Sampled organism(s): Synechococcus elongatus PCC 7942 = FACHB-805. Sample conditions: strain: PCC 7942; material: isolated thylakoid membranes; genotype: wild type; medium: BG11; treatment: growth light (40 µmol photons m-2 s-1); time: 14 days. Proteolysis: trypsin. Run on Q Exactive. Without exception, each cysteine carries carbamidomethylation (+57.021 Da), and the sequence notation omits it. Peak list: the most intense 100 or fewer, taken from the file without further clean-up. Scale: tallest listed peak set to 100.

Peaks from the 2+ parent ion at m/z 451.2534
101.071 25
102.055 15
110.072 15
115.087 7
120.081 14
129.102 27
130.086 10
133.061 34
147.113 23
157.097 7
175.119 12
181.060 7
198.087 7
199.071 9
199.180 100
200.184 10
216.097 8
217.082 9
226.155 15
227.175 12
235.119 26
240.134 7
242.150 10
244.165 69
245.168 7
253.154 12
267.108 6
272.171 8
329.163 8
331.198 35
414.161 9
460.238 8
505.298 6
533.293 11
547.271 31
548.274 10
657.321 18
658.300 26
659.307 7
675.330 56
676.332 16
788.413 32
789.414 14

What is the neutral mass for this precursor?
900.492 Da, the result of (m/z minus 1.00728) times 2.

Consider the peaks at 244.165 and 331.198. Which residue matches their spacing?
The two peaks differ by 87.033; this matches serine (S), residue mass 87.032.

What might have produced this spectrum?
1. ILQSESPK, probability 99%

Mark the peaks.
- y1+, 147.11
- y2+, 244.17
- y3+, 331.20
- y4+, 460.24
- y5+, 547.27
- y6+, 675.33
- y7+, 788.41
- b2+, 227.18
- y1-H2O+, 129.10
- y1-NH3+, 130.09
- y2-H2O+, 226.16
- y6-H2O+, 657.32
- y6-NH3+, 658.30
- y6-H2O++, 329.16
- a2+, 199.18
- int(QS-H2O), 198.09
- int(SE-H2O), 199.07
- int(QS), 216.10
- int(SE), 217.08
- int(LQ), 242.15
- Imm-Q, 101.07
- Imm-E, 102.06
- a2+ isotope, 200.18
- y2+ isotope, 245.17
- y5+ isotope, 548.27
- y6-NH3+ isotope, 659.31
- y6+ isotope, 676.33
- y7+ isotope, 789.41